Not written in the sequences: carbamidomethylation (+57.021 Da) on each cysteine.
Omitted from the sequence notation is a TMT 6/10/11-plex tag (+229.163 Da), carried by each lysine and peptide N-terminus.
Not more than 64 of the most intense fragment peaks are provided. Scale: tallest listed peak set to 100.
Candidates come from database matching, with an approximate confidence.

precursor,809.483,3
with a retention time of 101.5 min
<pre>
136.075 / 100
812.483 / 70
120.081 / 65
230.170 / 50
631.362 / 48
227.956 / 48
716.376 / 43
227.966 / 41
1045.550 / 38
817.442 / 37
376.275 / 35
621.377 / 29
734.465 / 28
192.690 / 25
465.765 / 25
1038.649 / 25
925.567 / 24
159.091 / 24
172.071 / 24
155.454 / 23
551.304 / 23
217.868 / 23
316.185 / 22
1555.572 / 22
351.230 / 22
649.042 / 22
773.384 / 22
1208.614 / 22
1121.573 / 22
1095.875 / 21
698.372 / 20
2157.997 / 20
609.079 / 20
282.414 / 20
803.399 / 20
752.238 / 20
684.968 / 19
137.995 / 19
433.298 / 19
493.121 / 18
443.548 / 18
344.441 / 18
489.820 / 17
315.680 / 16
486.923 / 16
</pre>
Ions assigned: y(1) (376.28) | y(2) (433.30) | y(4) (621.38) | y(5) (734.47) | b(5) (812.48) | b(6) (925.57) | b(7) (1038.65) | whole tag (230.17)
Peptide call: LINNQILEQINGIISTGK
Assignment confidence: 0.90
Modified residues: only the fixed ones | Molecular formula: C102[13C]8H190N26[15N]2O32 | Calculated monoisotopic mass: 2425.4310 Da | Matched intensity: 21% | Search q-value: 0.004 | Species: Drosophila melanogaster

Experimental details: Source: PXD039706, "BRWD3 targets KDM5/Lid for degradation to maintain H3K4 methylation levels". This sample is of Drosophila melanogaster origin. Sample details: material: embryos; time: 18-24 h after egg laying; extract: anti-HA immunoprecipitation; mixed conditions: BRWD3-HA IP and Oregon-R control IP, 3 replicates each. Cleaved with trypsin. Setup: Orbitrap Fusion, HCD.